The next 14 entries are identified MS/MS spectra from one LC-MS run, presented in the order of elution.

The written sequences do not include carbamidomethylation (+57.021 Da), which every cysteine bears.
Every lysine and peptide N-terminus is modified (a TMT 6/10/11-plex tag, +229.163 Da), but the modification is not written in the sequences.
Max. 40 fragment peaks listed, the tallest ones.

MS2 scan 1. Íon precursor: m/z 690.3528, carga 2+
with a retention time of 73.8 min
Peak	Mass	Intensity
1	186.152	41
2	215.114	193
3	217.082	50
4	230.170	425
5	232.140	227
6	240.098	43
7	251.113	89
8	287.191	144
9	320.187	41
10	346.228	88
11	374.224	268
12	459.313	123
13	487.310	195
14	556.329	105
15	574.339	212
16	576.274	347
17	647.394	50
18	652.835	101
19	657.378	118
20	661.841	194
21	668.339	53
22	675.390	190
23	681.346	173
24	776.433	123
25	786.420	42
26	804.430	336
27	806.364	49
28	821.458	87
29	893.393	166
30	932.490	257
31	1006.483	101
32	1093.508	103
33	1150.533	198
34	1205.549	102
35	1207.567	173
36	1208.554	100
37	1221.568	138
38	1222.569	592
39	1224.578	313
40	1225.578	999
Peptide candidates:
1. GSLSTEQSERG (confidence 0.99)
Intensity explained: 57%
Labelled peaks: 215.114: y_2-NH3 | 217.082: int SE | 230.170: whole tag | 232.140: y_2 | 287.191: b_1 | 346.228: a_2 | 374.224: b_2 | 459.313: a_3 | 487.310: b_3 | 556.329: b_4-H2O | 574.339: b_4 | 576.274: y_5 | 647.394: a_5 | 652.835: b_10++ | 657.378: b_5-H2O | 675.390: b_5 | 681.346: precursor-H2O++ | 776.433: a_6 | 786.420: b_6-H2O | 804.430: b_6 | 806.364: y_7 | 893.393: y_8 | 932.490: b_7 | 1006.483: y_9 | 1093.508: y_10

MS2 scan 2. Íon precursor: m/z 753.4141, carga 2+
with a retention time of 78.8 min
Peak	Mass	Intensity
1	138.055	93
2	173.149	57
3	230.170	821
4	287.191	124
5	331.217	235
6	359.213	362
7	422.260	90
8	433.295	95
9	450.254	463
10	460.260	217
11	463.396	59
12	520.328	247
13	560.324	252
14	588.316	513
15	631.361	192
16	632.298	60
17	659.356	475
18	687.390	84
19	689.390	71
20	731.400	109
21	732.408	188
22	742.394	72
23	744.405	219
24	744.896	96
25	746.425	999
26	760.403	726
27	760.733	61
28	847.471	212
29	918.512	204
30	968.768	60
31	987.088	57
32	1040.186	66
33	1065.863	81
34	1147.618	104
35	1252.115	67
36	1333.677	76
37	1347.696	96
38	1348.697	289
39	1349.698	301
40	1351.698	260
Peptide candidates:
1. ETQATPESGK (confidence 0.99)
Intensity explained: 70%
Labelled peaks: 230.170: whole tag | 331.217: a_1 | 359.213: b_1 | 433.295: y_2 | 460.260: b_2 | 520.328: y_3 | 560.324: a_3 | 588.316: b_3 | 631.361: y_4-H2O | 659.356: b_4 | 732.408: a_5 | 742.394: b_5-H2O | 744.405: precursor-H2O++ | 744.896: precursor-NH3++ | 746.425: y_5 | 760.403: b_5 | 847.471: y_6 | 918.512: y_7 | 1147.618: y_9

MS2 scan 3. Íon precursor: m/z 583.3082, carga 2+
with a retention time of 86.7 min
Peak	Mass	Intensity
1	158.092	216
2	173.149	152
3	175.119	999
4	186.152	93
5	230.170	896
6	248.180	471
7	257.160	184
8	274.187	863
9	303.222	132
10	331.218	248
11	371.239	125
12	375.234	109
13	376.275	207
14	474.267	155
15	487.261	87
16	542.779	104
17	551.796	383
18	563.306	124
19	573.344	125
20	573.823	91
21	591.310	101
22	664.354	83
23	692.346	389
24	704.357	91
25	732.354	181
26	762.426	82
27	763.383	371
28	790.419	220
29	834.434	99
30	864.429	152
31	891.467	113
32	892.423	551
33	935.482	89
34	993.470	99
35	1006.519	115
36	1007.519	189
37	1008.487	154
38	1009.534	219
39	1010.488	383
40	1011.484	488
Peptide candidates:
1. TMTEAEVR (confidence 0.99)
Intensity explained: 55%
Labelled peaks: 158.092: y_1-NH3 | 175.119: y_1 | 230.170: whole tag | 257.160: y_2-NH3 | 274.187: y_2 | 303.222: a_1 | 331.218: b_1 | 474.267: y_4 | 563.306: b_3 | 664.354: a_4 | 692.346: b_4 | 704.357: y_6 | 763.383: b_5 | 864.429: a_6 | 892.423: b_6

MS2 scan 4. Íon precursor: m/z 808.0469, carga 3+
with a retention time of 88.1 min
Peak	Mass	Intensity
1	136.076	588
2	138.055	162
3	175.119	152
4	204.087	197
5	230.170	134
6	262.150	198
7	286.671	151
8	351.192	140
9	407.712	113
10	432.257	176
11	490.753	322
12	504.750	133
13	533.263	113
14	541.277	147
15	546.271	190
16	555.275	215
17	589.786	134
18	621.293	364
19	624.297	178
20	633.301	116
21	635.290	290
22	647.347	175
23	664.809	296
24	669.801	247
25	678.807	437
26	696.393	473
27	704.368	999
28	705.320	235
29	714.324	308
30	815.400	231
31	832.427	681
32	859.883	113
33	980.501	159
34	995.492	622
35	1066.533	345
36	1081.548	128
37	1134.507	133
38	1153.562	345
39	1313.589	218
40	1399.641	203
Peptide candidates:
1. ARDEGSYTCSAYQGSQAVSR (confidence 0.99)
Intensity explained: 70%
Labelled peaks: 136.076: imm(Y) | 175.119: y_1 | 230.170: whole tag | 262.150: y_2 | 286.671: b_3++ | 351.192: b_4++ | 407.712: y_8-H2O++ | 432.257: y_4 | 504.750: b_7++ | 546.271: b_8-H2O++ | 555.275: b_8++ | 635.290: b_9++ | 647.347: y_6 | 669.801: b_10-H2O++ | 678.807: b_10++ | 704.368: y_7 | 705.320: b_11-H2O++ | 714.324: b_11++ | 815.400: y_8-NH3 | 832.427: y_8 | 859.883: b_13++ | 995.492: y_9 | 1066.533: y_10 | 1153.562: y_11 | 1313.589: y_12

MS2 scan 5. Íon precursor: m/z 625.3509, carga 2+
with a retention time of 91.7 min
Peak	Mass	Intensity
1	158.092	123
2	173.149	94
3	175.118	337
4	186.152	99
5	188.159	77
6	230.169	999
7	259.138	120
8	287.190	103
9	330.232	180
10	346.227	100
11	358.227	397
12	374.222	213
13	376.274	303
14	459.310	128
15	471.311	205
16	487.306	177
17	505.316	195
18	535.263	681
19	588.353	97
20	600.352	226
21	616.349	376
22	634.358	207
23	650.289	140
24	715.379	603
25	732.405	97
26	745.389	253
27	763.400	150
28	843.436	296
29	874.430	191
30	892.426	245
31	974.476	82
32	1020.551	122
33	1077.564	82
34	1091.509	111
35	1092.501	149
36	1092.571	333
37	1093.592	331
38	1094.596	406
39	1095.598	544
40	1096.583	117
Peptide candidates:
1. GSLEEEK (confidence 0.90)
Intensity explained: 36%
Labelled peaks: 230.169: whole tag | 287.190: b_1 | 346.227: a_2 | 374.222: b_2 | 376.274: y_1 | 459.310: a_3 | 487.306: b_3 | 505.316: y_2 | 588.353: a_4 | 616.349: b_4 | 634.358: y_3 | 745.389: b_5 | 763.400: y_4 | 874.430: b_6
Probably co-isolated: QIEDQMTR (2+), giving 175.118: y_1 | 471.311: b_2 | 535.263: y_4 | 600.352: b_3 | 650.289: y_5 | 715.379: b_4 | 843.436: b_5 | 974.476: b_6

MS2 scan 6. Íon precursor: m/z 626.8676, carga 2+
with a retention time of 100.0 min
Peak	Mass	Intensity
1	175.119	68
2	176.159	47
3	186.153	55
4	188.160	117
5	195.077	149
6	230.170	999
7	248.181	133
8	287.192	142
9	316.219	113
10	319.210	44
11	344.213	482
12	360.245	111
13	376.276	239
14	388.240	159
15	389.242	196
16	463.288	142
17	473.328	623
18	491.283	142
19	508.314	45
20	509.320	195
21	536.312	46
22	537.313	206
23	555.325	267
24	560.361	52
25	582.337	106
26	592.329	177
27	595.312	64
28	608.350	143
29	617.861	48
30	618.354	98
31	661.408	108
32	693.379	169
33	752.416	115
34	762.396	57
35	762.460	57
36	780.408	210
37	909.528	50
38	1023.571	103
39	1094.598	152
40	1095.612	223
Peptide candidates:
1. NFTTSPK (confidence 0.99)
Intensity explained: 58%
Labelled peaks: 230.170: whole tag | 316.219: a_1 | 344.213: b_1 | 376.276: y_1 | 463.288: a_2 | 473.328: y_2 | 491.283: b_2 | 560.361: y_3 | 592.329: b_3 | 617.861: precursor-H2O++ | 618.354: precursor-NH3++ | 661.408: y_4 | 693.379: b_4 | 752.416: a_5 | 762.396: b_5-H2O | 762.460: y_5 | 780.408: b_5 | 909.528: y_6

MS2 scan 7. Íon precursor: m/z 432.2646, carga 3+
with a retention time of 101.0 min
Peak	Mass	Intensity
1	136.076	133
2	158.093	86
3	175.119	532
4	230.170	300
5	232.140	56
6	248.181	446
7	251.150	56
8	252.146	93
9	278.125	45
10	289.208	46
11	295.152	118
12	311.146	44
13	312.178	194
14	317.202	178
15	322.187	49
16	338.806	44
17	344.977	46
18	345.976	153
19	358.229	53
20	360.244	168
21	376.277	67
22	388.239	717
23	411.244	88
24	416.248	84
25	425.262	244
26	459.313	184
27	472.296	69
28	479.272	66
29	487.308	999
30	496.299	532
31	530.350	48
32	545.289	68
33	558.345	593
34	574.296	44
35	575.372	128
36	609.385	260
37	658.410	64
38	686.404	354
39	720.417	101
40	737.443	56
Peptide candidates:
1. SAVAQIALHR (confidence 0.99)
Intensity explained: 78%
Labelled peaks: 158.093: y_1-NH3 | 175.119: y_1 | 230.170: whole tag | 251.150: int LH | 289.208: a_1 | 295.152: y_2-NH3 | 312.178: y_2 | 317.202: b_1 | 322.187: int ALH | 360.244: a_2 | 388.239: b_2 | 425.262: y_3 | 459.313: a_3 | 479.272: y_4-NH3 | 487.308: b_3 | 496.299: y_4 | 530.350: a_4 | 558.345: b_4 | 609.385: y_5 | 658.410: a_5 | 686.404: b_5 | 720.417: y_6-NH3 | 737.443: y_6

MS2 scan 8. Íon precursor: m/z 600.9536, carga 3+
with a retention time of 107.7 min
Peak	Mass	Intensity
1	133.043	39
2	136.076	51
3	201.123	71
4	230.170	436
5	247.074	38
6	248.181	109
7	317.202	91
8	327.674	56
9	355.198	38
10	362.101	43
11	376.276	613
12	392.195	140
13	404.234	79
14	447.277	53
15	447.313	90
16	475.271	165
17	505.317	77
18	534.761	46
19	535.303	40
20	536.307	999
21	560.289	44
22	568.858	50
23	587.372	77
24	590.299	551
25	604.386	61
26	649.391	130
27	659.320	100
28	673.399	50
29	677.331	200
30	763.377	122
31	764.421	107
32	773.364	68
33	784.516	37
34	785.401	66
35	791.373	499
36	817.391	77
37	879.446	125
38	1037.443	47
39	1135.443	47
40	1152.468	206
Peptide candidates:
1. SSADSNMDDICK (confidence 0.99)
Intensity explained: 80%
Labelled peaks: 133.043: imm(C(cam)) | 230.170: whole tag | 247.074: int MD | 317.202: b_1 | 362.101: int MDD | 376.276: y_1 | 404.234: b_2 | 447.277: a_3 | 475.271: b_3 | 536.307: y_2 | 590.299: b_4 | 649.391: y_3 | 659.320: b_5-H2O | 677.331: b_5 | 763.377: a_6 | 764.421: y_4 | 773.364: b_6-H2O | 791.373: b_6 | 879.446: y_5 | 1037.443: b_8 | 1135.443: b_9-NH3 | 1152.468: b_9

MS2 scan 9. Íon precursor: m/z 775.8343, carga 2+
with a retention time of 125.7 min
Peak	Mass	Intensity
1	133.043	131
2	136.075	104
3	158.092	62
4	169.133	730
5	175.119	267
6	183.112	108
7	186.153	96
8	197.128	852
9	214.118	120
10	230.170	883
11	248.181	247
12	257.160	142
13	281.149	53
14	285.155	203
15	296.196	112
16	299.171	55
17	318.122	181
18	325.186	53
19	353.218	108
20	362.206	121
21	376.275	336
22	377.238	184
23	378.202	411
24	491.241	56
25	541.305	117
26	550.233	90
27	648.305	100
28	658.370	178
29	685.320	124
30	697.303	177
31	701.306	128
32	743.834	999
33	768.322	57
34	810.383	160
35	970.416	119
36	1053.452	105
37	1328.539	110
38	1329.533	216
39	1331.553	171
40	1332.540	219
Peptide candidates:
1. CCFLCM[+15.9949]VCR (confidence 0.90)
Intensity explained: 38%
Labelled peaks: 133.043: imm(C(cam)) | 158.092: y_1-NH3 | 175.119: y_1 | 230.170: whole tag | 318.122: y_2-NH3 | 362.206: a_1 | 550.233: b_2 | 697.303: b_3 | 743.834: precursor-CH4SO++ | 810.383: b_4 | 970.416: b_5 | 1053.452: b_6-CH4SO

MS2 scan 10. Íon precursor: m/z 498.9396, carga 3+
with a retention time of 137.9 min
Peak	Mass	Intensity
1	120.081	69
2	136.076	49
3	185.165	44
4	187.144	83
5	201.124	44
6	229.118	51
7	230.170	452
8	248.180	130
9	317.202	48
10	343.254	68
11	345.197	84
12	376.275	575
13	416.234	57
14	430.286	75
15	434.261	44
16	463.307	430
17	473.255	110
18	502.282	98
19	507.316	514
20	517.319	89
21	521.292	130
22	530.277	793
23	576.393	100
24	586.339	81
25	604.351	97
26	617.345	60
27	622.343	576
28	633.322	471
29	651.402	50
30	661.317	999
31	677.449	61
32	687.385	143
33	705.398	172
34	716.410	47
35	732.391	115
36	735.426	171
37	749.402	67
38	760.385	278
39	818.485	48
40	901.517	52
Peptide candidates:
1. DAGGMVIDMK (confidence 0.99)
Intensity explained: 71%
Labelled peaks: 201.124: int ID-CO | 229.118: int ID | 230.170: whole tag | 317.202: a_1 | 345.197: b_1 | 376.275: y_1 | 416.234: b_2 | 473.255: b_3 | 502.282: a_4 | 507.316: y_2 | 530.277: b_4 | 622.343: y_3 | 633.322: a_5 | 661.317: b_5 | 732.391: a_6 | 735.426: y_4 | 760.385: b_6

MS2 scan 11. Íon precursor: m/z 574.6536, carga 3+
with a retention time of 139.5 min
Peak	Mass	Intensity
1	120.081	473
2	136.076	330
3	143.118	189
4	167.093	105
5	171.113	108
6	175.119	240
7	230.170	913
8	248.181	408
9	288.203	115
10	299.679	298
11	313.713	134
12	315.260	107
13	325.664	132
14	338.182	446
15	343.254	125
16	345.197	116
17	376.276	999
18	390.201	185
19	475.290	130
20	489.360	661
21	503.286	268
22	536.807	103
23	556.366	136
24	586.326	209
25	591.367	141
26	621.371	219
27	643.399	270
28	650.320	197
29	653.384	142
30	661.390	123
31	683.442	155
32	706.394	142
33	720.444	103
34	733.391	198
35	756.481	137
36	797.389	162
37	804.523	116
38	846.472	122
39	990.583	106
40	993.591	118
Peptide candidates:
1. CIM[+15.9949]FLEGHLK (confidence 0.99)
Intensity explained: 51%
Labelled peaks: 120.081: imm(F) | 230.170: whole tag | 313.713: y_3++ | 376.276: y_1 | 390.201: b_1 | 475.290: a_2 | 489.360: y_2 | 503.286: b_2 | 586.326: b_3-CH4SO | 650.320: b_3 | 683.442: y_4 | 733.391: b_4-CH4SO | 797.389: b_4 | 846.472: b_5-CH4SO

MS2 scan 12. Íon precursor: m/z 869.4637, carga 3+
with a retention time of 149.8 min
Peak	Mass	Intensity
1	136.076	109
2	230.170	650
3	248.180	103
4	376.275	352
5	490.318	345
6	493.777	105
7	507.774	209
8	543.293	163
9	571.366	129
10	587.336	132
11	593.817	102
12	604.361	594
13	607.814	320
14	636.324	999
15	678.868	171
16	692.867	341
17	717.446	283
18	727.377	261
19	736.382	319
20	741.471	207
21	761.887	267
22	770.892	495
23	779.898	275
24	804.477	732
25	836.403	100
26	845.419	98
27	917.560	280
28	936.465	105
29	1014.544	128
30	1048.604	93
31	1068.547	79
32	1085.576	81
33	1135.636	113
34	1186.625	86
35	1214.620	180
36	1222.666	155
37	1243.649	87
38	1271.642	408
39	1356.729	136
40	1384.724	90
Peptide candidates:
1. RIQEEEAEGISSMLSLNNK (confidence 0.99)
Intensity explained: 87%
Labelled peaks: 230.170: whole tag | 376.275: y_1 | 490.318: y_2 | 507.774: b_6++ | 543.293: b_7++ | 587.336: y_3-NH3 | 604.361: y_3 | 607.814: b_8++ | 636.324: b_9++ | 692.867: b_10++ | 717.446: y_4 | 727.377: b_11-H2O++ | 736.382: b_11++ | 770.892: b_12-H2O++ | 779.898: b_12++ | 804.477: y_5 | 845.419: b_13++ | 917.560: y_6 | 936.465: b_15-H2O++ | 1014.544: b_6 | 1048.604: y_7 | 1068.547: b_7-NH3 | 1085.576: b_7 | 1135.636: y_8 | 1186.625: a_8 | 1214.620: b_8 | 1222.666: y_9 | 1243.649: a_9 | 1271.642: b_9 | 1356.729: a_10 | 1384.724: b_10

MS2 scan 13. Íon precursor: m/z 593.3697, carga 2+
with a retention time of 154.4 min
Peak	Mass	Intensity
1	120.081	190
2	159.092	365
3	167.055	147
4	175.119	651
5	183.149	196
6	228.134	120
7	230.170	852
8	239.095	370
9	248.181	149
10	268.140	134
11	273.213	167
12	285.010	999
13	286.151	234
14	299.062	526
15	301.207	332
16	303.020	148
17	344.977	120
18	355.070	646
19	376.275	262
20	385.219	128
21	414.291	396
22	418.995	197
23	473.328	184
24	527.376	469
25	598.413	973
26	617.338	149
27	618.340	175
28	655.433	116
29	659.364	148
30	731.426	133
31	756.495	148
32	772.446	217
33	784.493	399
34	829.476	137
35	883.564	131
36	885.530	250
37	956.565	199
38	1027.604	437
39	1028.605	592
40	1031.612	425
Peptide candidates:
1. ALLAWVQR (confidence 0.99)
Intensity explained: 46%
Labelled peaks: 159.092: imm(W) | 175.119: y_1 | 230.170: whole tag | 273.213: a_1 | 286.151: y_2-NH3 | 301.207: b_1 | 385.219: y_3-NH3 | 414.291: b_2 | 527.376: b_3 | 598.413: b_4 | 659.364: y_5 | 756.495: a_5 | 772.446: y_6 | 784.493: b_5 | 883.564: b_6 | 885.530: y_7

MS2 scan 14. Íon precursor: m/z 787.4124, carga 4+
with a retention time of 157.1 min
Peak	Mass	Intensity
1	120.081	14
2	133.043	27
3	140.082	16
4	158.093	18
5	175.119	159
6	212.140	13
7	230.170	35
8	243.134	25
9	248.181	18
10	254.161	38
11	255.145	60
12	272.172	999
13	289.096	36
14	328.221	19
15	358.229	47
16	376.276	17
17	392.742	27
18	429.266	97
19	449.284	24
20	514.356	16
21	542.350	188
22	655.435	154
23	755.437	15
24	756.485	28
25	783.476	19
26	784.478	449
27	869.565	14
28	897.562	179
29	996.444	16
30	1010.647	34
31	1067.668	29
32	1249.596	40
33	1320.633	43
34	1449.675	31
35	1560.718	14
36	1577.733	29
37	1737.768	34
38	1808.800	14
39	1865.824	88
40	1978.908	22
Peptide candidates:
1. QALLELLGACQEAPRPHLGEFEADPR (confidence 0.90)
Intensity explained: 85%
Labelled peaks: 120.081: imm(F) | 133.043: imm(C(cam)) | 158.093: y_1-NH3 | 175.119: y_1 | 230.170: whole tag | 243.134: int LE | 254.161: y_2-H2O | 255.145: y_2-NH3 | 272.172: y_2 | 289.096: int CQ | 358.229: b_1 | 429.266: b_2 | 514.356: a_3 | 542.350: b_3 | 655.435: b_4 | 756.485: a_5 | 784.478: b_5 | 869.565: a_6 | 897.562: b_6 | 1010.647: b_7 | 1067.668: b_8 | 1249.596: y_11-H2O

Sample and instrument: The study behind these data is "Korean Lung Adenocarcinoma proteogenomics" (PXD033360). The sample originates from Homo sapiens. Conditions of this sample: material: lung tissue; clinical group: never-smoker lung adenocarcinoma without EGFR or ALK alteration; extract: tryptic peptides, high-pH reversed-phase fraction, global proteome; fraction: 10. Proteolysis: trypsin. Instrument: Q Exactive, HCD.